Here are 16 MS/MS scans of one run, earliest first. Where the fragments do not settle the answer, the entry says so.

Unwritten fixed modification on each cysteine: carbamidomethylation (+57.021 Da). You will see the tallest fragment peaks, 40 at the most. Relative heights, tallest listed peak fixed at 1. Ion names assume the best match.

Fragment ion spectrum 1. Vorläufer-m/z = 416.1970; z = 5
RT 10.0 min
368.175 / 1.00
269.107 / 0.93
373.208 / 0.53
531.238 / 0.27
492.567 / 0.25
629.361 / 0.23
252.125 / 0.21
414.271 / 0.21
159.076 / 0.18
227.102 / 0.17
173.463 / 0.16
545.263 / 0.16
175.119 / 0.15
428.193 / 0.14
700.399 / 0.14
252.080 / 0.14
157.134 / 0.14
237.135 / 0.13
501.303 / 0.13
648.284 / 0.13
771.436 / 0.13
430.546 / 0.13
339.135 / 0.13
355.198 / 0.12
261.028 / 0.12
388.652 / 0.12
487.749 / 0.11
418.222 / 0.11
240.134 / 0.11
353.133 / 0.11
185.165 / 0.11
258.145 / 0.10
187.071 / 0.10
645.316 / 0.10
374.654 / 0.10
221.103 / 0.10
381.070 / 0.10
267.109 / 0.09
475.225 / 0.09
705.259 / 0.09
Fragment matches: y3 +PEK = 373.208, y4 +K = 501.303, y5 +Q = 629.361, y6 +A = 700.399, y7 +A = 771.436, y11^2+ = 645.316, y11^3+ = 430.546, y13^3+ +GE = 492.567, b2 +MH = 269.107, b3 +V = 368.175, b4 +Y = 531.238, y2-H2O = 258.145, y3-H2O = 355.198, GE-CO internal = 159.076, GE internal = 187.071, PE internal = 227.102, HV internal = 237.135, HE internal = 267.109
Ranked matches:
  MHVYAGEDHEHAAQKPEK | 99%

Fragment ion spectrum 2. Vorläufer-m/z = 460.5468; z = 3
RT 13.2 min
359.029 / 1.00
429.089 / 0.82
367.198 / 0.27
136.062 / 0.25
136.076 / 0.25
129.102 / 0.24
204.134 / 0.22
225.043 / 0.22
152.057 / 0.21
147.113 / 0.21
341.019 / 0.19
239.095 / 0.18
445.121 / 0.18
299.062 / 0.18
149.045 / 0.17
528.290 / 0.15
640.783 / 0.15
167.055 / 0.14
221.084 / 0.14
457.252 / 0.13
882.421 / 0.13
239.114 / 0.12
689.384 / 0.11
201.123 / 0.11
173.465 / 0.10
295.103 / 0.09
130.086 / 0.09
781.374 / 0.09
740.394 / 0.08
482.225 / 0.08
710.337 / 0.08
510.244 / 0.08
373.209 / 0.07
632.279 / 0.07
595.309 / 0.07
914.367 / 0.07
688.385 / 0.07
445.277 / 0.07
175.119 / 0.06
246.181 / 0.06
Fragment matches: y1 +K = 147.113, y2 +G = 204.134, y3 +Y = 367.198, y4 +D = 482.225, y5 +I = 595.309, y6 +D = 710.337, y7 +A = 781.374, y8 +T = 882.421, y9^2+ +H = 510.244, y11^2+ +CT = 640.783, y1-H2O = 129.102, y1-NH3 = 130.086, Imm-Y = 136.076
Ranked matches:
  VCTHTADIDYGK | 99%

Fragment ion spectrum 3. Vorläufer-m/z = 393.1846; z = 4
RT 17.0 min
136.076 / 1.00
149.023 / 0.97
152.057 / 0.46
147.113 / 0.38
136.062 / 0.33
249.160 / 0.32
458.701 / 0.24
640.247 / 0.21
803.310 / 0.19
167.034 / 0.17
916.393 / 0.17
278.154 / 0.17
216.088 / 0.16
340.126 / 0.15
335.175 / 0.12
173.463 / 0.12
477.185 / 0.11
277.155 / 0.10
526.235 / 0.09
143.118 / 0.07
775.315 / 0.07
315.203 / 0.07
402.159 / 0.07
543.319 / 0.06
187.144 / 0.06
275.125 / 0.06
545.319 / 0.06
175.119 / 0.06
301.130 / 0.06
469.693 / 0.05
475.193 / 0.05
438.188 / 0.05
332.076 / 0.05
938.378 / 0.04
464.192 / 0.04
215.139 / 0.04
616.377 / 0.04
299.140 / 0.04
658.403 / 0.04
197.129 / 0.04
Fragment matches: y1 +K = 147.113, y2 +M = 278.154, y3 +G = 335.175, b2 +IY = 277.155, b7 = 916.393, b7^2+ = 458.701, a2 = 249.160, HSD internal = 340.126, YHH internal = 438.188, YYH internal = 464.192, HHSD internal = 477.185, Imm-Y = 136.076
Ranked matches:
  IYYHHSDYVGGMK | 90%

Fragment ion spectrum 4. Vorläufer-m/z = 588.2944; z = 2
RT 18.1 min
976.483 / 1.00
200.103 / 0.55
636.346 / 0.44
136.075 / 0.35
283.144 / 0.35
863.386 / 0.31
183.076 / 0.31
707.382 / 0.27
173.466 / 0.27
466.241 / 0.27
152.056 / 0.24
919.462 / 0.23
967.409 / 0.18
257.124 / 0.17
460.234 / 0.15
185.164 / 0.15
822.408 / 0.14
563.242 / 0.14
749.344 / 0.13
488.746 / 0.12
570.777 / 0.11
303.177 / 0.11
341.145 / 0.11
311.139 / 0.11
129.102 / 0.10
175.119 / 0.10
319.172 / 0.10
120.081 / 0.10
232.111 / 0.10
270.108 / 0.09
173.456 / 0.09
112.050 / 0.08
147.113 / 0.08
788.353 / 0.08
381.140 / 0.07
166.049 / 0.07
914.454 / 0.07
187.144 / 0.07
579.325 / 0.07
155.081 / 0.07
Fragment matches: y1 +R = 175.119, y3 +GA = 303.177, y4 +Y = 466.241, y5 +L = 579.325, y6 +G = 636.346, y7 +A = 707.382, y8 +D = 822.408, y9 +P = 919.462, y9^2+ = 460.234, y10 +G = 976.483, y10^2+ = 488.746, b2 +AQ = 200.103, b3 +G = 257.124, b2-NH3 = 183.076, GP internal = 155.081, GPD internal = 270.108, GPDA internal = 341.145, Imm-Y = 136.075
Ranked matches:
  AQGPDAGLYGAR | 50%
  AQGPDAGIYGAR | 50%
The sequence fits with Ile and with Leu.

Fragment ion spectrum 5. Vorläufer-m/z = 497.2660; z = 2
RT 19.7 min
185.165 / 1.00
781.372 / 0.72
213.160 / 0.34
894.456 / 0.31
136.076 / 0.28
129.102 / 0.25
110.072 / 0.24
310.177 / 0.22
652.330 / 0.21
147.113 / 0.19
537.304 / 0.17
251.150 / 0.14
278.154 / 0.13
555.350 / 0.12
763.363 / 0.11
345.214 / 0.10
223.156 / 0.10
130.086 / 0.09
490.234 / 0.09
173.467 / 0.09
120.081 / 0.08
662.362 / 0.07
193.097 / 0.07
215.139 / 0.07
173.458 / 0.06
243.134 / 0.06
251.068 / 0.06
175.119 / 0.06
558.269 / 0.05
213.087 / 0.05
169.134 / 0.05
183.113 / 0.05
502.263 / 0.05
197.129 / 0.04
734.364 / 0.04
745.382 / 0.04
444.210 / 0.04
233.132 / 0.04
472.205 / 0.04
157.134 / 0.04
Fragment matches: y1 +K = 147.113, y2 +Y = 310.177, y5 +AGV = 537.304, y6 +D = 652.330, y7 +E = 781.372, y8 +I = 894.456, b2 +VI = 213.160, y1-H2O = 129.102, y1-NH3 = 130.086, y7-H2O = 763.363, a2 = 185.165, IE-CO internal = 215.139, IE internal = 243.134, Imm-Y = 136.076
Ranked matches:
  VIEDAGVYK | 50%
  VLEDAGVYK | 50%
The sequence fits with Ile and with Leu.

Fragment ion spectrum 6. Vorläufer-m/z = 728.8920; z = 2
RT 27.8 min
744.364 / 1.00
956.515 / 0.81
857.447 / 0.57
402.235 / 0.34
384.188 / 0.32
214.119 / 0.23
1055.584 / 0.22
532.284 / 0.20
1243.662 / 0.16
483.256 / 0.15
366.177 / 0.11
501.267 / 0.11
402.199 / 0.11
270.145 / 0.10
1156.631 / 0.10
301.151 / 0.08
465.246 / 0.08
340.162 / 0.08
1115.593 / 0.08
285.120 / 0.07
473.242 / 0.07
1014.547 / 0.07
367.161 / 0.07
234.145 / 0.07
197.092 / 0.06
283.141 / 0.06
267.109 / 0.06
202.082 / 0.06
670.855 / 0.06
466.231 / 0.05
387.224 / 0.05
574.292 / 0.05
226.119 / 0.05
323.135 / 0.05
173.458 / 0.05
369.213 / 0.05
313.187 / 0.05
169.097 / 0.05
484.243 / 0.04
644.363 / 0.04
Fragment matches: y5 = 532.284, y7 +PD = 744.364, y8 +L = 857.447, y9 +V = 956.515, y10 +V = 1055.584, y11 +T = 1156.631, y12 +S = 1243.662, b2 +VN = 214.119, b3 +S = 301.151, b4 +T = 402.199, b5 +V = 501.267, b2-NH3 = 197.092, b3-H2O = 283.141, b4-H2O = 384.188, b5-H2O = 483.256, b5-NH3 = 484.243, NS internal = 202.082, STVV internal = 387.224
Ranked matches:
  VNSTVVLPDNAATR | 99%
Probably co-isolated: NPQTGAEIEIPASK (2+, m/z 727.88): y2 = 234.145, b3 = 340.162, y4 = 402.235, y6 = 644.363, y10 = 1014.547, y11 = 1115.593

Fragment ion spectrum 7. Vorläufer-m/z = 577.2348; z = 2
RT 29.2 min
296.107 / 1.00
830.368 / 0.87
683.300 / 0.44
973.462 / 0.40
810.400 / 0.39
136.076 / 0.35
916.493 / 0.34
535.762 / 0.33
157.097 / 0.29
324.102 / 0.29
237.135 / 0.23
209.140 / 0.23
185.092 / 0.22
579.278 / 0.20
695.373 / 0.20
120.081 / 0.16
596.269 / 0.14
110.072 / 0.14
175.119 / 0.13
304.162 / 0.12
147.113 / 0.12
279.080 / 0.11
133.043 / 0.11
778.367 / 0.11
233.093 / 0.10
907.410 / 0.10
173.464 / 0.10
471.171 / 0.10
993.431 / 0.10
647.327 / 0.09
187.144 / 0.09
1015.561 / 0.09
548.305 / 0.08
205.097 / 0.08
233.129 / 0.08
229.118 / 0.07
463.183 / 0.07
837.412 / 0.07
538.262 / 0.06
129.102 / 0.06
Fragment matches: y1 +R = 175.119, y2 +E = 304.162, y4 +YE = 596.269, y5 +S = 683.300, y6 +F = 830.368, y7 +Y = 993.431, b2 +CY = 324.102, b3 +F = 471.171, a1 = 133.043, a2 = 296.107, Imm-F = 120.081, Imm-Y = 136.076
Ranked matches:
  CYFSYEER | 99%

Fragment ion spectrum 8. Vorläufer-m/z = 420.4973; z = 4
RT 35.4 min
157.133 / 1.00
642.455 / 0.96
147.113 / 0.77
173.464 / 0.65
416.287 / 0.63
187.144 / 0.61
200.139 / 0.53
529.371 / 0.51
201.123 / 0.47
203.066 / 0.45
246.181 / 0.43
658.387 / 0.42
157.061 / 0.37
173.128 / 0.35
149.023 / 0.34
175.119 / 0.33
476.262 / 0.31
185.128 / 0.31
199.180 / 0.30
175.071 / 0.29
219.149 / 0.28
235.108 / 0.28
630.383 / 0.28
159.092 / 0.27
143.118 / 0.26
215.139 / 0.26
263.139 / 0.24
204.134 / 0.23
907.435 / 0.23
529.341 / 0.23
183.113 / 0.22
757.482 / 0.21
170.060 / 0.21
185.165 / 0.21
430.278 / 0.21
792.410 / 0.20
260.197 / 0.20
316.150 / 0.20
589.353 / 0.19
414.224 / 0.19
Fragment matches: y1 +K = 147.113, y2 +G = 204.134, y4 +VI = 416.287, a2 = 200.139
Ranked matches:
  INISIHTAKPGMVIGK | 60%

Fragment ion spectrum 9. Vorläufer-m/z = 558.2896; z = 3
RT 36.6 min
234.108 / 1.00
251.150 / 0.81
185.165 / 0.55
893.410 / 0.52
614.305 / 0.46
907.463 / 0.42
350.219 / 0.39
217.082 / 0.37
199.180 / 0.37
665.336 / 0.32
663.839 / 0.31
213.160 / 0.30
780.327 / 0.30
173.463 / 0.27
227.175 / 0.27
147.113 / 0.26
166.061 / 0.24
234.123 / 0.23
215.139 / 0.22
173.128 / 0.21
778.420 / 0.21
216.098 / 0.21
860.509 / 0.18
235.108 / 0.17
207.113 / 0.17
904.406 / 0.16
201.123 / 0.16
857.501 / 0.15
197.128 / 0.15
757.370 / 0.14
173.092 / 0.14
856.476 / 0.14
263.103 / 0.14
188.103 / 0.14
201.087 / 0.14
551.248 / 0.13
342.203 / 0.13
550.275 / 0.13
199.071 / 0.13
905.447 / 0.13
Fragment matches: y2 +TN = 234.108, b2 +IH = 251.150, b3 +V = 350.219, b9^2+ = 550.275, b10^2+ +Q = 614.305, b11^2+ +V = 663.839, y2-H2O = 216.098, y2-NH3 = 217.082
Ranked matches:
  IHVFDKETEQVITN | 90%

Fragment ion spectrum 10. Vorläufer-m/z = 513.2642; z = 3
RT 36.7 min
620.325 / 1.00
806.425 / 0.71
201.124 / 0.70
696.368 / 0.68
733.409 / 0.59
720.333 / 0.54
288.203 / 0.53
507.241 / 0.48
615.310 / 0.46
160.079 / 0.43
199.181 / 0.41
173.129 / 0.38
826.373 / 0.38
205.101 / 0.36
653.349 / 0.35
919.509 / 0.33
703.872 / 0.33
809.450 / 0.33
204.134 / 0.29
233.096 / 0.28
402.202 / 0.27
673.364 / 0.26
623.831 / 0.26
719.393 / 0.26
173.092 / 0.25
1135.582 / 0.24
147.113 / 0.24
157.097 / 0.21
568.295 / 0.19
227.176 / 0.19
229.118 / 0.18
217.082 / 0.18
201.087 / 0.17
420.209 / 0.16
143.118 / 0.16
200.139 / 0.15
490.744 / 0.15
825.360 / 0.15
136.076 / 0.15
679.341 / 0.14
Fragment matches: y1 +K = 147.113, y6 = 719.393, y7 +S = 806.425, y8 +L = 919.509, y10 +SE = 1135.582, y10^2+ = 568.295, y12^2+ +GL = 653.349, y13^2+ +T = 703.872, b2 +MT = 233.096, a2 = 205.101
Ranked matches:
  MTGLSELSTDDLKK | 99%

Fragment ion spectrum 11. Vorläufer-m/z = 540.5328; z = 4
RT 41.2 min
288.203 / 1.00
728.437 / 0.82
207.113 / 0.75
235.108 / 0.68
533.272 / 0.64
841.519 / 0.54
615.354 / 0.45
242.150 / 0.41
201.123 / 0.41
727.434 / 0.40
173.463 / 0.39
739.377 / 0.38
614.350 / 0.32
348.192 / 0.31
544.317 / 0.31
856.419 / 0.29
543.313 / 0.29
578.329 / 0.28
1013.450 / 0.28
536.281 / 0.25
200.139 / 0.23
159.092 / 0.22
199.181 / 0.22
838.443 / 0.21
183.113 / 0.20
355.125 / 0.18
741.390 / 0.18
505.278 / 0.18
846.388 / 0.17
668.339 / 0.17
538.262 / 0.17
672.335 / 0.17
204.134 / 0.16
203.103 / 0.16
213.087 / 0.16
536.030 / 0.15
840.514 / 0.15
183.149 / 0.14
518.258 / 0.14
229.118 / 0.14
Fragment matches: y2 +IR = 288.203, y4 +DD = 518.258, y6 +GP = 672.335, y9 +PDE = 1013.450, b3-NH3 = 355.125, b5-H2O = 538.262, parent-H2O^4+ = 536.030, parent-NH3^4+ = 536.281
Ranked matches:
  QENLAHVILKPDEGPDDIR | 60%

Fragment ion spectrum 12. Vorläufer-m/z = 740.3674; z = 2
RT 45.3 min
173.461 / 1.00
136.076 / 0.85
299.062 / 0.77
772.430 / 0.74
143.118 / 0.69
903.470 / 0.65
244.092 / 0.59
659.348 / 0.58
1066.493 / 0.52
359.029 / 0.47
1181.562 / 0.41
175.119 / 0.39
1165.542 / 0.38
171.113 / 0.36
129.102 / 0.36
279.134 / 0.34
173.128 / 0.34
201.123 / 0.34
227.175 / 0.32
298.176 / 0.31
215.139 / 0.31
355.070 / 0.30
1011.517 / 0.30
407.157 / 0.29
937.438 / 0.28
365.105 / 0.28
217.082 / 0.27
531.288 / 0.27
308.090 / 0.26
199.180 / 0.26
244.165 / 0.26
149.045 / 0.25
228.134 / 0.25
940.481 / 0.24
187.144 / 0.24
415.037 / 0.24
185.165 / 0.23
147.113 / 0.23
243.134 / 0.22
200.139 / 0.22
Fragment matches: y1 +R = 175.119, y4 +EVQ = 531.288, y5 +Q = 659.348, y6 +I = 772.430, y7 +M = 903.470, y9 +DY = 1181.562, b2 +AV = 171.113, a2 = 143.118, QDY internal = 407.157, Imm-Y = 136.076
Ranked matches:
  AVQDYMIQEVQR | 99%

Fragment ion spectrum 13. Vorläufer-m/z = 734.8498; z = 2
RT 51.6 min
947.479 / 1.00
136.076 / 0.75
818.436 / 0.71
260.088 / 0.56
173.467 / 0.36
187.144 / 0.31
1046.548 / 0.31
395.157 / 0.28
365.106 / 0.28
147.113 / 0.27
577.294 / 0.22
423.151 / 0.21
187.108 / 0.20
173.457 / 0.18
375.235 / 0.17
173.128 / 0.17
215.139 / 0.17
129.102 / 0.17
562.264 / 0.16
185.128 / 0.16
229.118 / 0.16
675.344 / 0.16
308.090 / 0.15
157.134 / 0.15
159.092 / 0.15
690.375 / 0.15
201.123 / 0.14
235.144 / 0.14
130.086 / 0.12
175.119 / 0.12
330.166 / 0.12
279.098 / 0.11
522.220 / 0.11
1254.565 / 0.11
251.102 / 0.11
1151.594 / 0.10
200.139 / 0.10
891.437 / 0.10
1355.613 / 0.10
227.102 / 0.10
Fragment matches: y1 +K = 147.113, y4 +DWN = 562.264, y5 +L = 675.344, y10 = 1254.565, y11 +T = 1355.613, b2 +IT = 215.139, b3 +D = 330.166, y1-H2O = 129.102, y1-NH3 = 130.086, a2 = 187.144, Imm-Y = 136.076, Imm-W = 159.092
Ranked matches:
  ITDATEYLDWNK | 99%

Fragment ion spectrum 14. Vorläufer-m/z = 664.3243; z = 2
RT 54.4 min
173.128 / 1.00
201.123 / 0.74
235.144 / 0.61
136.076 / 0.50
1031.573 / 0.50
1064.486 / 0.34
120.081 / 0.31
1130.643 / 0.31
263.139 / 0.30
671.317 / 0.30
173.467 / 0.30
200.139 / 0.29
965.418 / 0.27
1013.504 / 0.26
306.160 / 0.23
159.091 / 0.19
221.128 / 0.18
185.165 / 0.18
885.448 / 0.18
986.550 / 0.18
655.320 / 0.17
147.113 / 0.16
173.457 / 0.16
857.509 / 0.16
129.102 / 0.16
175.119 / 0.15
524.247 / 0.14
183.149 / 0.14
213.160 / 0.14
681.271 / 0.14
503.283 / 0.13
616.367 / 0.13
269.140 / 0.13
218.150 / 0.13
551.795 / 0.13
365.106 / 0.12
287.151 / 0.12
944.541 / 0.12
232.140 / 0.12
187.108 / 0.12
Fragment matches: y1 +R = 175.119, y2 +G = 232.140, y4 +YE = 524.247, y5 +F = 671.317, y7 +TL = 885.448, y8 +Q = 1013.504, a2 = 287.151, parent-H2O^2+ = 655.320, Imm-F = 120.081, Imm-Y = 136.076, Imm-W = 159.091
Ranked matches:
  QWQTLFYEGR | 99%

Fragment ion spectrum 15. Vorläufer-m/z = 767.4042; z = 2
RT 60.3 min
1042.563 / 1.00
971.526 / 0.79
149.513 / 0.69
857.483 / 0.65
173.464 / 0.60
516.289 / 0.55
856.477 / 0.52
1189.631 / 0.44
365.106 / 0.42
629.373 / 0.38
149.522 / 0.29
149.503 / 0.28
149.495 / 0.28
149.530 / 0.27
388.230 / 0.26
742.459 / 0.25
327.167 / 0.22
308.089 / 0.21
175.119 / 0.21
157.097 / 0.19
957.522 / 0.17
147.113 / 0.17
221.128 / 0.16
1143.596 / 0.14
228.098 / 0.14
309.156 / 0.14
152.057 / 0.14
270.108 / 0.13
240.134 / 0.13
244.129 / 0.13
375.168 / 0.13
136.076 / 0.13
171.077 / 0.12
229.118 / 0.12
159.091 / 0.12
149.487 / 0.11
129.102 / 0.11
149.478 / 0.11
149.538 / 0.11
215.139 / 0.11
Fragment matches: y1 +R = 175.119, y3 +NV = 388.230, y4 +Q = 516.289, y5 +L = 629.373, y6 +L = 742.459, y7 +D = 857.483, y8 +N = 971.526, y9 +A = 1042.563, y10 +F = 1189.631, b2 +VG = 157.097, b3 +S = 244.129, b4-H2O = 327.167, a2 = 129.102, DL internal = 229.118
Ranked matches:
  VGSTFANDLLQNVR | 99%

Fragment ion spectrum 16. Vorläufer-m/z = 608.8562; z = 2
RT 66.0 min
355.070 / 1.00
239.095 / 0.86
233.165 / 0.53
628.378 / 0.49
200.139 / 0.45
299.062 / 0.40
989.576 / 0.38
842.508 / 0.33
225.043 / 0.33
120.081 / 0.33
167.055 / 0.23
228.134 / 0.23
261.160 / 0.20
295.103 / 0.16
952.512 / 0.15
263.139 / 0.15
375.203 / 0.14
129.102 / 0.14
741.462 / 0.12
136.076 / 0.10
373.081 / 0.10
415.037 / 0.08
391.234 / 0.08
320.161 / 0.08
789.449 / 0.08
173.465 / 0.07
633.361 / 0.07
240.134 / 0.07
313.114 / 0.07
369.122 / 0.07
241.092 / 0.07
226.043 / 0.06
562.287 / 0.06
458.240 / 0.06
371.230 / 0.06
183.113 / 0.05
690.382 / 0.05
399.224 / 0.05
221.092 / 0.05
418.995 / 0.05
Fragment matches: y6 = 628.378, y7 +L = 741.462, y8 +T = 842.508, y9 +F = 989.576, b2 +NL = 228.134, b3 +F = 375.203, b4-H2O = 458.240, a2 = 200.139, Imm-F = 120.081
Ranked matches:
  NLFTLPIGVSR | 90%

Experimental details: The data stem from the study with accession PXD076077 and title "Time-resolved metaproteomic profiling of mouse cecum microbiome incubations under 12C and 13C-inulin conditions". Mouse cecal microbial communities were incubated anaerobically in diluted medium with inulin, either unlabeled or uniformly 13C-labeled, to trace substrate assimilation into proteins by proteomic stable isotope probing. Samples were taken over a 24-hour time course (0–24 h) with biological replicates and analysed by label-free metaproteomics. Protein digestion was performed with trypsin. MS2 spectra: HCD, acquired on Orbitrap Fusion.